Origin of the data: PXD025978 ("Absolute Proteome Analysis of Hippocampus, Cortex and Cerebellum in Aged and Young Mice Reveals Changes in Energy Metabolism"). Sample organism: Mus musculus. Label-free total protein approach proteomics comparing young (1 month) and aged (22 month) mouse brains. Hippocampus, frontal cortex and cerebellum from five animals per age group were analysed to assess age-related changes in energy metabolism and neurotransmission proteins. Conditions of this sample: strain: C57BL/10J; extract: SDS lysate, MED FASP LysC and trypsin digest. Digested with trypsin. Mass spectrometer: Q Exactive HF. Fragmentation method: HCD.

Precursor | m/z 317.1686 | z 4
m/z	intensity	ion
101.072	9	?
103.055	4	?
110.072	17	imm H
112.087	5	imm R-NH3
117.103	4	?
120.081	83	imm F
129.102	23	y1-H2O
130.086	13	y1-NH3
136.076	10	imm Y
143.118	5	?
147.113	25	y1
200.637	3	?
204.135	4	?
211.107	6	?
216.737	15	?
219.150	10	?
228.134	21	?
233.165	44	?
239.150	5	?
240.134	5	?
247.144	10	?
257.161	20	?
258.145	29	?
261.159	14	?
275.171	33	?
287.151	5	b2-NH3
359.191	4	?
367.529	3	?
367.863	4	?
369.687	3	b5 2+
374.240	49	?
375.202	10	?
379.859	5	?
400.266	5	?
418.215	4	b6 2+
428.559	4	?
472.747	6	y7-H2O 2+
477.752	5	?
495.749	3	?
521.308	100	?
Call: FRYDRPFHK
Reliability: probable, 90%
Modifications: none
Molecular formula: C60H84N18O13
Error: -1.0 ppm
Backbone bonds with an ion: 3 of 8
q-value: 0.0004